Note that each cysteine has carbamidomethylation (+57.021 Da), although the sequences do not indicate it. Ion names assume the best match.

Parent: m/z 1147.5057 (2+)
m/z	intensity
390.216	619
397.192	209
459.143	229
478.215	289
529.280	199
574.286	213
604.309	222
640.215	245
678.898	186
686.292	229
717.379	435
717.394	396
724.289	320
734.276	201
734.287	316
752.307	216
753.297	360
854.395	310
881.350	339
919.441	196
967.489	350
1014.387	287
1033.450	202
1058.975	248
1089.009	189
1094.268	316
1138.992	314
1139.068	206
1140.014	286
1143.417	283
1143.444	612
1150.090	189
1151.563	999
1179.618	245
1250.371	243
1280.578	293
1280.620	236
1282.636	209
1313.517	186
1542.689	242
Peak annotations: 390.216 y(3) +SQR, 604.309 y(5) +DV, 717.394 y(6) +L, 967.489 y(8) +SY, 1151.563 y(10) +PS, 1280.620 y(11) +E, 1542.689 y(13) +FD, 752.307 b(6), 1014.387 b(8) +FD, 1143.417 b(9) +E, 734.276 b(6)-H2O, 881.350 b(7)-H2O, 1138.992 p-NH3²⁺
Matches:
1. EGECYLFDEPSSYLDVSQR [90%]
Mods: only the fixed ones | Elemental formula: C99H144N24O37S | Calculated mass: 2292.9845 Da | Mass error: +5.4 ppm | Bonds covered: 7 of 18 | Organism: Candidatus Lokiarchaeum | Observed mass: 2292.997 Da | Order not shown by the fragments: E1-L6, F7-D8, P10-S11, S12-Y13, D15-V16, S17-R19

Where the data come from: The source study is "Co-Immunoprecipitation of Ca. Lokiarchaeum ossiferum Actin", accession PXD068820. Biological source: Candidatus Lokiarchaeum ossiferum. The enzyme used for digestion was trypsin. The instrument was timsTOF HT.